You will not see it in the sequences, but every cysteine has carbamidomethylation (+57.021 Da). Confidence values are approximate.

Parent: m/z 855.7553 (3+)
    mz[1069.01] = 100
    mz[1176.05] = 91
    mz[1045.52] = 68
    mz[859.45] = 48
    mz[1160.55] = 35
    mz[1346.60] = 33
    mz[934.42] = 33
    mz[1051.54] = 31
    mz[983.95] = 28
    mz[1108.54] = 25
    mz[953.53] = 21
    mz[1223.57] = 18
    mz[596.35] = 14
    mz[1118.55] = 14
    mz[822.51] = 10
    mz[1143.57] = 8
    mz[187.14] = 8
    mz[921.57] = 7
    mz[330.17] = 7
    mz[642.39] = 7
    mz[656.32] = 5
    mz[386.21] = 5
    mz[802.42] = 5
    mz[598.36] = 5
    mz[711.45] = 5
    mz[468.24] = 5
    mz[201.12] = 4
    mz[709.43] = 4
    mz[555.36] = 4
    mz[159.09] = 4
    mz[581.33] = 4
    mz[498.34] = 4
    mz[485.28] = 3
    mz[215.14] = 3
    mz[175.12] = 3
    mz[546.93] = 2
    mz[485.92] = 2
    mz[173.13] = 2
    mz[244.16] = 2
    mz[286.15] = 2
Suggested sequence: TIDVGLVTAQQAWDWGCSGPILR, carrying a sodium ion in place of a proton (+21.982 Da) at an undetermined site
Confidence: 90%
Protein match: NADH dehydrogenase subunit 7 (PPAR00522_LOCUS17331, A0A7S0VKR5)
Residues: 269-291
Precursor neutral mass: 2564.244 Da
Matched peaks: 159.09 W immonium, 173.13 int VT-CO, 175.12 y1, 187.14 a2, 201.12 int VT, 215.14 b2, 330.17 b3, 468.24 b5-H2O, 498.34 y4, 555.36 y5, 581.33 b6-H2O, 642.39 y6, 802.42 y7, 859.45 y8, 934.42 y16^2+, 983.95 y17^2+, 1045.52 y9, 1069.01 y19^2+, 1118.55 y20^2+, 1176.05 y21^2+

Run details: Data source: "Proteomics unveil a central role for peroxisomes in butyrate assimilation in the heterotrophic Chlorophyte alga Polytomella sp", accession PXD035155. Source organism: Polytomella sp. SAG 198.80. The digesting enzyme was trypsin. The instrument was Q Exactive HF.